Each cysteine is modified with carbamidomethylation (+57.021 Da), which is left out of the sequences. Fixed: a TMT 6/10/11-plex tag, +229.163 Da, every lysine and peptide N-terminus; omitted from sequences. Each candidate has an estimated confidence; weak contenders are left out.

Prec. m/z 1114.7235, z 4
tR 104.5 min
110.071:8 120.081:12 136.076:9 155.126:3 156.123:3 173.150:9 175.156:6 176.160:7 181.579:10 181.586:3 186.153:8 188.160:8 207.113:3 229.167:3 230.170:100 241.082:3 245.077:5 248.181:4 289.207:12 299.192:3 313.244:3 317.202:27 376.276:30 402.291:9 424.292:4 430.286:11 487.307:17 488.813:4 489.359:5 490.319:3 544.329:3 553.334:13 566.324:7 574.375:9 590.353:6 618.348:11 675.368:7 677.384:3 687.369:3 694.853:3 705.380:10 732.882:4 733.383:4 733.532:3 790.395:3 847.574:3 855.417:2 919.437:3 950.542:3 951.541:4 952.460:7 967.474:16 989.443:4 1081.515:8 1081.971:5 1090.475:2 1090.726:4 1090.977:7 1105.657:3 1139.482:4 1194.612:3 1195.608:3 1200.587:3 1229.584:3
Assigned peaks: {"120.08": "imm. F", "136.08": "imm. Y", "230.17": "whole tag", "245.08": "internal-ED", "289.21": "a1", "317.20": "b1", "376.28": "y1", "402.29": "a2", "424.29": "y3 2+", "430.29": "b2", "487.31": "b3", "488.81": "y4 2+", "544.33": "y5-H2O 2+", "553.33": "y5 2+", "590.35": "a4", "618.35": "b4", "675.37": "y7 2+", "677.38": "a5", "687.37": "b5-H2O", "705.38": "b5", "732.88": "y8 2+", "733.38": "y8 2+ iso1", "733.53": "y2", "790.40": "y9 2+", "847.57": "y3", "919.44": "y11 2+", "967.47": "b7", "989.44": "b15 2+", "1081.52": "b8", "1090.48": "y14-NH3 2+", "1105.66": "y5"}
Call: SIGMSFDNFYEGREDS(ph)DDEDEEDDEDEENKK
Confidence: 85%
Competing matches: SIGMSFDNFY(ph)EGREDSDDEDEEDDEDEENKK - 15%
Modified residues: phosphorylation on S16
Molecular formula: C173[13C]12H275N41[15N]3O79PS
Backbone bonds with an ion: 17 of 30
Species: Plasmodium falciparum
Measured neutral mass: 4454.865 Da
Order not fixed by the main ion series: F6-D7, F9-D15, S16-D20, E25-D26

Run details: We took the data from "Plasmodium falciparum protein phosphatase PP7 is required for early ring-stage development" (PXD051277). Derived from Plasmodium falciparum 3D7. Recorded for this sample: strain: 3D7 DiCre PP7-HA:loxP; material: schizonts (saponin-lysed parasite pellet); medium: RPMI 1640 with Albumax II in human erythrocytes; extract: SMOAC phosphopeptide enrichment, basic reversed-phase fractionation; tmt channels: vehicle (DMSO) vs rapamycin-induced PP7 disruption, 5 each; fraction: fraction 4. The peptides come from proteins digested with trypsin. Precursors were fragmented using HCD; instrument: Orbitrap Eclipse.